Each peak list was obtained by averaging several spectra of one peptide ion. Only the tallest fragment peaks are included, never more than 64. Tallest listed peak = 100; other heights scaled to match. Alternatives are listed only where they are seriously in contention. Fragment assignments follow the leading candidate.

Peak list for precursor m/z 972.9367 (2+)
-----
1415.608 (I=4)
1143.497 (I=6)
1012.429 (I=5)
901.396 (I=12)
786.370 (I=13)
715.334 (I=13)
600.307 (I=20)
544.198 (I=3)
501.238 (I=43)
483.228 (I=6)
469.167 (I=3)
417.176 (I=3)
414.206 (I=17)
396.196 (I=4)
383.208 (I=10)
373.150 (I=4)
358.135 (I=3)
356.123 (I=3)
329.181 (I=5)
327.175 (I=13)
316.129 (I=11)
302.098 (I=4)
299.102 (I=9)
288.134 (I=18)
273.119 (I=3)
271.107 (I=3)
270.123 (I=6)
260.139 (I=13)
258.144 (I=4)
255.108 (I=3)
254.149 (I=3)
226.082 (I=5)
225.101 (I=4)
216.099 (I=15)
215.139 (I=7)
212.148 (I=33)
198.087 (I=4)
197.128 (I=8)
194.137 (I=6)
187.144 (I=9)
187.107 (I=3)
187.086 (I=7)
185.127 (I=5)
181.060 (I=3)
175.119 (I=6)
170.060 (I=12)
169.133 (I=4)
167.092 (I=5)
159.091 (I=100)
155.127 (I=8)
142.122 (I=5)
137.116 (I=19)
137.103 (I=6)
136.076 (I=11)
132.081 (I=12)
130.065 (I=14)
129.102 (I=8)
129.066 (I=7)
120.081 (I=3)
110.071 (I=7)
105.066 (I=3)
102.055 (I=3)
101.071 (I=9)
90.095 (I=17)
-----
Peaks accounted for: 155.127 [y1], 212.148 [y2], 327.175 [y3], 414.206 [y4], 501.238 [y5], 600.307 [y6], 715.334 [y7], 786.370 [y8], 901.396 [y9], 1143.497 [y11], 1415.608 [y14], 215.139 [b2], 137.116 [y1-H2O], 194.137 [y2-H2O], 396.196 [y4-H2O], 483.228 [y5-H2O], 1012.429 [y10-NH3], 197.128 [b2-H2O], 383.208 [b3-H2O], 187.144 [a2], 187.107 [internal VS], 198.087 [internal SQ-H2O], 216.099 [internal SQ], 255.108 [internal GSQ-H2O], 260.139 [internal TW-CO], 270.123 [internal TW-H2O], 273.119 [internal GSQ], 288.134 [internal TW], 302.098 [internal DAD], 316.129 [internal WE], 358.135 [internal NQD], 373.150 [internal WEG], 417.176 [internal TWE], 101.071 [Q immonium], 102.055 [E immonium], 159.091 [W immonium]
Candidate: ITWEGSQNQDADVSSDGK(+8.01)
Probability: 0.99
Also possible: none
Mods: a heavy SILAC label on K18
Share of listed intensity explained: 72%
Protein: Tol-Pal system protein TolB (tolB, P0A855)
Species: Escherichia coli

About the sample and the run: Material from Escherichia coli was analysed. MS/MS fragmentation: HCD.